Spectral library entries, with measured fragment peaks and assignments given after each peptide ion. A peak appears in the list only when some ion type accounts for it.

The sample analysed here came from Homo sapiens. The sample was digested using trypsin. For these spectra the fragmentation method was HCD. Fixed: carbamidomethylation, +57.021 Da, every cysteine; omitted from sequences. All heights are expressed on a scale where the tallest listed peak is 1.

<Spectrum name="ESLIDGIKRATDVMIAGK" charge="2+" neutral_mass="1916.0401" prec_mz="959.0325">
<mz_array>1642.899 1529.819 1398.775 1359.777 1299.708 950.030 894.509 885.994 821.950 765.409 680.398 618.370 519.300 502.272 388.258 330.167 312.158 275.174 204.136 186.125 147.114 130.087 129.104</mz_array>
<intensity_array>0.24 0.23 0.12 0.10 0.35 1.00 0.13 0.17 0.17 0.20 0.79 0.44 0.21 0.17 0.24 0.15 0.21 0.54 0.32 0.09 0.59 0.28 0.59</intensity_array>
<label>"b15" "b14" "b13" "y13" "b12" "parent-H2O++" "y17++" "y17-NH3++" "b15++" "b14++" "y13++" "y6" "y5" "y5-NH3" "y4" "b3" "b3-H2O" "y3" "y2" "y2-H2O" "y1" "y1-NH3" "y1-H2O"</label>
</Spectrum>
Posterior probability: 99%